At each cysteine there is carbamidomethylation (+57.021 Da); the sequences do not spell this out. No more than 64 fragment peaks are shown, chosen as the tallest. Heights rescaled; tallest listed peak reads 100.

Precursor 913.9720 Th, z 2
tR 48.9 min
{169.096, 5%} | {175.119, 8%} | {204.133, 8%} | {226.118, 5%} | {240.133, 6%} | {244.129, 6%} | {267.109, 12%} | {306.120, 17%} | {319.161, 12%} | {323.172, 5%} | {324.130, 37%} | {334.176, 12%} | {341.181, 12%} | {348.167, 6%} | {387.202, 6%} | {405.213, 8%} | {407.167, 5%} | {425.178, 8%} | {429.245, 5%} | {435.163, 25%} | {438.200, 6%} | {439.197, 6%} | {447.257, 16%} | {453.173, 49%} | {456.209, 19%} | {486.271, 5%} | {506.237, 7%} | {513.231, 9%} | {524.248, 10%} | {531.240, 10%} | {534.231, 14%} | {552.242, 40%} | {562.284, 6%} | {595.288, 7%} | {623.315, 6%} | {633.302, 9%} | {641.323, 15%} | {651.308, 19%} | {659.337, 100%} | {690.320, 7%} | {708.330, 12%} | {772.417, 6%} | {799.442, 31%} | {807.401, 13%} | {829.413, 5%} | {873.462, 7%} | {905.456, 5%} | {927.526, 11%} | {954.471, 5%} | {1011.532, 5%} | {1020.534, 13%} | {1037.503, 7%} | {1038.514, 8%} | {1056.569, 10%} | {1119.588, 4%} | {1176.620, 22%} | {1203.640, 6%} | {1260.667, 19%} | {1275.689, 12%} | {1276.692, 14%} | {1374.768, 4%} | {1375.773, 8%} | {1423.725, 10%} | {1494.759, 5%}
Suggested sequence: EGHEVVGVFTIPDKDGK
Estimated probability: 0.99
Mods: none
Bond coverage: 13 of 16
Organism: Mus musculus
Order taken from the database: E1-H3, G16-K17
Matched peaks: {"659.337": "y6+", "453.173": "b4+", "552.242": "b5+", "324.130": "b3+", "435.163": "b4-H2O+", "1176.620": "y11+", "456.209": "int PDKD", "651.308": "b6+", "306.120": "b3-H2O+", "447.257": "y4+", "641.323": "y6-H2O+", "1276.692": "y12+ iso1", "534.231": "b5-H2O+", "1020.534": "y9+", "807.401": "b8+", "341.181": "int PDK", "1275.689": "y12+", "708.330": "b7+", "319.161": "y3+", "267.109": "int HE", "524.248": "a5+", "513.231": "int PDKDG", "633.302": "b6-H2O+", "405.213": "int GVFT", "204.133": "y2+", "425.178": "a4+", "1038.514": "b10-H2O+ iso1", "690.320": "b7-H2O+", "1037.503": "b10-H2O+", "873.462": "y8+", "244.129": "int DK", "562.284": "y5+", "623.315": "a6+", "772.417": "y7+", "905.456": "parent-NH3++", "954.471": "b9+", "429.245": "y4-H2O+", "1119.588": "y10+", "1374.768": "y13+"}

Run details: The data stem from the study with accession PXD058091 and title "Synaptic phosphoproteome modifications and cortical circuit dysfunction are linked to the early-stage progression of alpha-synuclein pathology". Sample source (organism): Mus musculus. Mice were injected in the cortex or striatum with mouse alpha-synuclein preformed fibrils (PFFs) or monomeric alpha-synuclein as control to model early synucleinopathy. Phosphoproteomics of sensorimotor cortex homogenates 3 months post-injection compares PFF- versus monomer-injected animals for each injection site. Enzymatic digestion was performed using trypsin. Instrument = Orbitrap Fusion Lumos; fragmentation = HCD.